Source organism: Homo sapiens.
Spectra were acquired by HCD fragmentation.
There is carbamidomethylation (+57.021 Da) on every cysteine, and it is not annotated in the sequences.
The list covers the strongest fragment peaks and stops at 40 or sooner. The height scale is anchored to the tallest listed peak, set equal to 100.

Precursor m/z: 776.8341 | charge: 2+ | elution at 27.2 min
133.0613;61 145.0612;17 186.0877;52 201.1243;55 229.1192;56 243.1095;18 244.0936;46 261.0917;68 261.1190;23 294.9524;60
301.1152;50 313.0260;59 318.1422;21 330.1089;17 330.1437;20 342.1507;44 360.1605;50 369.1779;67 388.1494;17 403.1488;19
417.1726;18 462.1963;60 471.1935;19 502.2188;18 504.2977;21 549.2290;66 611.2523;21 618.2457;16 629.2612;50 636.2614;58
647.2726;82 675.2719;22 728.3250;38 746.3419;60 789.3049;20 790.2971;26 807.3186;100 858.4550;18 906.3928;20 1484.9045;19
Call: EVMESAVGNSSGSGQN, probability 0.99
Modifications: none
Elemental formula: C59H97N19O28S
Calculated mass: 1551.6471 Da
Precursor mass error: +4.2 ppm
Explained intensity: 76%
Species: Homo sapiens
Ions assigned: y_9 at 807.3186 | b_6 at 647.2726 | int(ME) at 261.0917 | y_6 at 549.2290 | y_1 at 133.0613 | y_5 at 462.1963 | b_7 at 746.3419 | y_7 at 636.2614 | b_2 at 229.1192 | a_2 at 201.1243 | int(GQ) at 186.0877 | b_3 at 360.1605 | y_3-NH3 at 301.1152 | b_6-H2O at 629.2612 | y_2-NH3 at 244.0936 | b_3-H2O at 342.1507 | b_7-H2O at 728.3250 | y_9-NH3 at 790.2971 | y_2 at 261.1190 | y_3 at 318.1422 | int(GSGQ) at 330.1437 | y_10 at 906.3928 | b_4-H2O at 471.1935 | y_2-H2O at 243.1095 | int(SG) at 145.0612 | y_4-NH3 at 388.1494 | y_7-H2O at 618.2457